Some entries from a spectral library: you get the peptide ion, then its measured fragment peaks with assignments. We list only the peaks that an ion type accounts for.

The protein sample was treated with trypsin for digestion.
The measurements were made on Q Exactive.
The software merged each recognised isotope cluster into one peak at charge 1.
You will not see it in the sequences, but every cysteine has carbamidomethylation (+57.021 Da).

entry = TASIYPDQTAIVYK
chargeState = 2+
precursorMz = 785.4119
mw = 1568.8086
mass/charge | Relative intensity | label
101.071 | 67 | Q immonium
129.102 | 157 | y1-H2O+
130.086 | 78 | y1-NH3+
136.075 | 495 | Y immonium
145.096 | 335 | a2+
147.112 | 161 | y1+
159.076 | 55 | int AS
173.091 | 544 | b2+
173.128 | 337 | int SI-CO
185.092 | 37 | int PD-CO
201.122 | 207 | int SI
213.086 | 106 | int PD
230.113 | 66 | int QT
242.112 | 1000 | b3-H2O+
260.123 | 522 | b3+
310.174 | 234 | y2+
341.144 | 269 | int PDQ
345.213 | 113 | a4+
355.195 | 370 | b4-H2O+
373.205 | 84 | b4+
409.243 | 112 | y3+
442.189 | 83 | int PDQT
513.227 | 273 | int PDQTA
517.777 | 191 | y9++
522.324 | 63 | y4+
593.362 | 65 | y5+
626.311 | 270 | int PDQTAI
694.403 | 51 | y6+
805.434 | 44 | y7-NH3+
822.463 | 65 | y7+
937.492 | 65 | y8+
1034.543 | 695 | y9+
1197.607 | 379 | y10+
END
Chance of being right: 99%

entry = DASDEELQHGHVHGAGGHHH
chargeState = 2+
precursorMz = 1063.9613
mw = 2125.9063
mass/charge | Relative intensity | label
110.071 | 408 | H immonium
156.076 | 281 | y1+
187.071 | 45 | b2+
195.088 | 41 | int HG
245.076 | 31 | int DE
259.093 | 43 | int EE
275.124 | 430 | y2-H2O+
293.135 | 104 | y2+
374.120 | 45 | int DEE
544.237 | 68 | y5+
629.203 | 32 | b6-H2O+
647.213 | 73 | b6+
672.293 | 234 | y7+
740.851 | 35 | y14++
741.359 | 46 | y14++ iso1
760.298 | 59 | b7+
809.353 | 273 | y8+
869.905 | 26 | y16++
908.420 | 73 | y9+
977.417 | 46 | b19-H2O++
1025.414 | 61 | b9+
1045.481 | 46 | y10+
1102.500 | 214 | y11+
1219.487 | 86 | b11+
1239.562 | 147 | y12+
1318.556 | 99 | b12+
1350.575 | 26 | y13-NH3+
1455.607 | 98 | b13+
1583.688 | 57 | b15+
1720.776 | 100 | y16-H2O+
1834.771 | 125 | b18+
1853.805 | 30 | y17+
1943.848 | 205 | a19+
1971.832 | 263 | b19+
2011.879 | 103 | y19+
2126.905 | 1000 | parent+
END
Chance of being right: 99%